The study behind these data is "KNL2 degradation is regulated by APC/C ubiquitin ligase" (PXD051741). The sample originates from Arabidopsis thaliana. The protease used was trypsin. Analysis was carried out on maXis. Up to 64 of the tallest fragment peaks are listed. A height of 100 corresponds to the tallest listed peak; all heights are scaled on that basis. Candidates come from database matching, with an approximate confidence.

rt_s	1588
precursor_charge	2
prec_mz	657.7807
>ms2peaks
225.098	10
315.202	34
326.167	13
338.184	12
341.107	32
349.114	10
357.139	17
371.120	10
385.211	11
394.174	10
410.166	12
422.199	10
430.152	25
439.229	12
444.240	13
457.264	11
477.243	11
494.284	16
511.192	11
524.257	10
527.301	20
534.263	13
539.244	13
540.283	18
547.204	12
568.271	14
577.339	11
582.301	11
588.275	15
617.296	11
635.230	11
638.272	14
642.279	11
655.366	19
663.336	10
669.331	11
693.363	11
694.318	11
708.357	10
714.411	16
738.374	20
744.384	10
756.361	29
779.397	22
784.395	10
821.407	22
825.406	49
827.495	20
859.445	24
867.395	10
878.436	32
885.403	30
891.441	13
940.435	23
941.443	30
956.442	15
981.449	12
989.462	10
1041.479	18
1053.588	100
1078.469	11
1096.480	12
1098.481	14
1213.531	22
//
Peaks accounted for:
y4 540.283
y5 +E 669.331
y6 +S 756.361
y7 +E 885.403
y8 +A 956.442
b4 430.152
y5-H2O(2+) 326.167
y7-CH4SO 821.407
y7-H2O 867.395
b3-H2O 341.107
Peptide call: EDNAESEM[Oxidation]FVK - 0.99
Modified residues: oxidation on M8; Theoretical neutral mass: 1313.5445 Da; Explained intensity: 18%; Order not shown by the fragments: E1-N3, M8-K11